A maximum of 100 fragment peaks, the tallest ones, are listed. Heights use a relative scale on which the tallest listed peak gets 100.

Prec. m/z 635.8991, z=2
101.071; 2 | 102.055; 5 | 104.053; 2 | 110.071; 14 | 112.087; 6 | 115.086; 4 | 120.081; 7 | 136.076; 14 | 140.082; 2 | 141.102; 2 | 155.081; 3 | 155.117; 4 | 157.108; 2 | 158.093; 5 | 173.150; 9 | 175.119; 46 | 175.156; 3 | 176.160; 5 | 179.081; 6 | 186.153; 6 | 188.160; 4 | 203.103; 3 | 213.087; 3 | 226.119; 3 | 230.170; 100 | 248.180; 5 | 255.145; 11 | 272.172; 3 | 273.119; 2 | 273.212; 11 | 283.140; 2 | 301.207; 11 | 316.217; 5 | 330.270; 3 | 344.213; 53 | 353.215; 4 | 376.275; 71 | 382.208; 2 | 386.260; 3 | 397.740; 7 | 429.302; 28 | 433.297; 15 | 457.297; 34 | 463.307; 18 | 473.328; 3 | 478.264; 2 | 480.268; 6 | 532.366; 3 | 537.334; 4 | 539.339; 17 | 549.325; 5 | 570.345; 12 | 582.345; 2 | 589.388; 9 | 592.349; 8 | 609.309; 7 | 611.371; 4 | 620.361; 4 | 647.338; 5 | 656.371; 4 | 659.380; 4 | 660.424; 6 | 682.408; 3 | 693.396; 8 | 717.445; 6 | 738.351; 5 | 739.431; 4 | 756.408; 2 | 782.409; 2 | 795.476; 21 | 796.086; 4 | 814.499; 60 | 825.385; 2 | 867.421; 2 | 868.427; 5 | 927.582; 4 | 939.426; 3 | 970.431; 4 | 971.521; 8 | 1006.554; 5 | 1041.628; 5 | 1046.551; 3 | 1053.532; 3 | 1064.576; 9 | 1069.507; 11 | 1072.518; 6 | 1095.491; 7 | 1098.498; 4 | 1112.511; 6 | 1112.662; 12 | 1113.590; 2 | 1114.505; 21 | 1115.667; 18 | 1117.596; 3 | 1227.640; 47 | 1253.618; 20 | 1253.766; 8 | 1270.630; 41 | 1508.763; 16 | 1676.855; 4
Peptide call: (+229.16)-NLPGAGVGK(+229.16)
Certainty: 99%
Formula: C51[13C]8H101N13[15N]2O15
Calculated mass: 1269.7811 Da
Precursor error: +2.0 ppm
Intensity explained: 39%
Bonds covered: 8 of 8
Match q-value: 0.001
Source protein: Transforming acidic coiled-coil-containing protein 2 (TACC2, O95359)
Neutral mass: 1269.784 Da
Ions assigned:
internal PGA 226.119
whole tag 230.170
internal PGAG 283.140
a1 316.217
b1 344.213
y1 376.275
internal PGAGV 382.208
a2 429.302
y2 433.297
b2 457.297
y3 532.366
y4 589.388
b4 611.371
y5 660.424
b5 682.408
y6 717.445
b6 739.431
y7 814.499
y8 927.582

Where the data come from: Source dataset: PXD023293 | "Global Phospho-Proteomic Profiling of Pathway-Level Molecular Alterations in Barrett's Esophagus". The sample originates from Homo sapiens. Sample conditions: material: esophageal biopsy; multiplexed: Barrett's esophagus, paired adjacent normal and non-Barrett's control biopsies. Digestion of the proteins employed trypsin. Measured on Q Exactive HF-X. Note that fragments of known charge are reported as if singly charged.